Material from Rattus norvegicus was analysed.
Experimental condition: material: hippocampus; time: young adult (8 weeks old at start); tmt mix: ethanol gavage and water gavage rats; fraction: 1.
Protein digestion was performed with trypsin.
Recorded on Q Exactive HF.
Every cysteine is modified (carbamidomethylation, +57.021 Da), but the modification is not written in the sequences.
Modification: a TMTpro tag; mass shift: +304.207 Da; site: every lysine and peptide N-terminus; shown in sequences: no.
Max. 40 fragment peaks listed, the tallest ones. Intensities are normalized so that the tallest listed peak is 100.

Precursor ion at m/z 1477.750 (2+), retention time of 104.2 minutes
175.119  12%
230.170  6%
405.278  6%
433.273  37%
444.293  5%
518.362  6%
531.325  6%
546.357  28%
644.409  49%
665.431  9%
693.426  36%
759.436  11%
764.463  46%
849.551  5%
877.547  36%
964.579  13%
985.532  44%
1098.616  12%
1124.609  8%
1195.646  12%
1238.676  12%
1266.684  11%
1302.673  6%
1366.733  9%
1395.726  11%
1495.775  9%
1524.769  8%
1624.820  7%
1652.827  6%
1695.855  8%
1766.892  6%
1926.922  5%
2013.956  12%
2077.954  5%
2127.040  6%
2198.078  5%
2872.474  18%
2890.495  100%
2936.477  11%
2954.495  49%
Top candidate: QLFALSCAAEEQGM(+15.99)LPEDLSGVIR
Confidence: 99%
PTMs: oxidation on M14
Share of listed intensity explained: 80%
Bonds covered: 19 of 23
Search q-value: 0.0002
Source protein: Guanine nucleotide-binding protein G(i) subunit alpha-2 (Gnai2, P04897)
Protein positions: 106-129
Organism: Rattus norvegicus
Observed mass: 2953.485 Da
Order not shown by the fragments: G13-M14, P16-E17, G21-I23
Interpreted peaks:
175.119  12% = y1
230.170  6% = none
405.278  6% = a1
433.273  37% = b1
444.293  5% = y4
518.362  6% = a2
531.325  6% = y5
546.357  28% = b2
644.409  49% = y6
665.431  9% = a3
693.426  36% = b3
759.436  11% = y7
764.463  46% = b4
849.551  5% = a5
877.547  36% = b5
964.579  13% = b6
985.532  44% = y9
1098.616  12% = y10
1124.609  8% = b7
1195.646  12% = b8
1238.676  12% = y12-CH4SO
1266.684  11% = b9
1302.673  6% = y12
1366.733  9% = y13-CH4SO
1395.726  11% = b10
1495.775  9% = y14-CH4SO
1524.769  8% = b11
1624.820  7% = y15-CH4SO
1652.827  6% = b12
1695.855  8% = y16-CH4SO
1766.892  6% = y17-CH4SO
1926.922  5% = y18-CH4SO
2013.956  12% = y19-CH4SO
2077.954  5% = y19
2127.040  6% = y20-CH4SO
2198.078  5% = y21-CH4SO
2872.474  18% = none
2890.495  100% = none
2936.477  11% = none
2954.495  49% = prec